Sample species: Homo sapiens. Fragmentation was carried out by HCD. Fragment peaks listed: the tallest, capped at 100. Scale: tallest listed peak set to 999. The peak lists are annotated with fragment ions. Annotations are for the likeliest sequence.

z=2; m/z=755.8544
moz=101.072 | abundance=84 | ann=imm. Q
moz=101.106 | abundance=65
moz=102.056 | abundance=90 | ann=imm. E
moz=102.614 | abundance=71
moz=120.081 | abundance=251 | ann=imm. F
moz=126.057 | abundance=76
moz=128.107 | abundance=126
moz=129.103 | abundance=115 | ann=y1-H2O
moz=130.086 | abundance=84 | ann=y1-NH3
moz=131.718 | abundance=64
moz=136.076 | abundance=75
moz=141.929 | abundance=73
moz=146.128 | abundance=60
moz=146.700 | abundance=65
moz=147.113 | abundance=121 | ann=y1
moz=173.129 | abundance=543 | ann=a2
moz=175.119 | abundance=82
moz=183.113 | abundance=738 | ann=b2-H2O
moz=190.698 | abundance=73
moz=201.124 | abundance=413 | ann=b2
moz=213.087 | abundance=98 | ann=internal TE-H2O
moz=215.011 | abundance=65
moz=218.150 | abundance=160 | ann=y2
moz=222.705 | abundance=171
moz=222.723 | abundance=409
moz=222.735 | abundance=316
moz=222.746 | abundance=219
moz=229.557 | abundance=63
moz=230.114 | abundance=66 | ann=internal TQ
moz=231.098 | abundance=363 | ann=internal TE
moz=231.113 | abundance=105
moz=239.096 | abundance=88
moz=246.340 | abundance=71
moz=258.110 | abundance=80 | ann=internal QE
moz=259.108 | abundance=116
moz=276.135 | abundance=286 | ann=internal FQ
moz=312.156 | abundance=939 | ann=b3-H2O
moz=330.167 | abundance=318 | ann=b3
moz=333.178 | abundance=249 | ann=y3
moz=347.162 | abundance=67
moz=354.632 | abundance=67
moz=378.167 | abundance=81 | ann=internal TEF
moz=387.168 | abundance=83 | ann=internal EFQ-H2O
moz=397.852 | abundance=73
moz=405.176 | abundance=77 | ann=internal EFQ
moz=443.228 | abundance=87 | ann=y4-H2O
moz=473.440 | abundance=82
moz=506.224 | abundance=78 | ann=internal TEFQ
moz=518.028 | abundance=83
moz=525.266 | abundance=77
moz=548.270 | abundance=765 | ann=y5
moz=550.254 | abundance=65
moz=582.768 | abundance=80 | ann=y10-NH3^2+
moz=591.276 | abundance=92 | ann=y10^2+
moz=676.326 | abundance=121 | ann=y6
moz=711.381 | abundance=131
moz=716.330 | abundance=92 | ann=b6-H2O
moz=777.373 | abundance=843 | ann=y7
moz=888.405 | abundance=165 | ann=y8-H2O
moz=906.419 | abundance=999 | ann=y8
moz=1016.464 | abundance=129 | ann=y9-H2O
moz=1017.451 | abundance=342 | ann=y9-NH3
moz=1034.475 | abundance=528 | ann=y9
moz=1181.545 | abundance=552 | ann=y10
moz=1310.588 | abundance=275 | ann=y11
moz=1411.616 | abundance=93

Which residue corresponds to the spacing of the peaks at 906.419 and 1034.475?
A gap of 128.056 fits glutamine (Q), residue mass 128.059.

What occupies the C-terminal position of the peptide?
Lysine, i.e. K.

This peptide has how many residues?
13 residues in total.

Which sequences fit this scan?
VTEFQETQSQDAK
Probability correct: 99%

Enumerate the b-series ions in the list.
b2 and b3.

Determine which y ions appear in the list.
y1, y2, y3, y5, y6, y7, y8, y9, y10 and y11.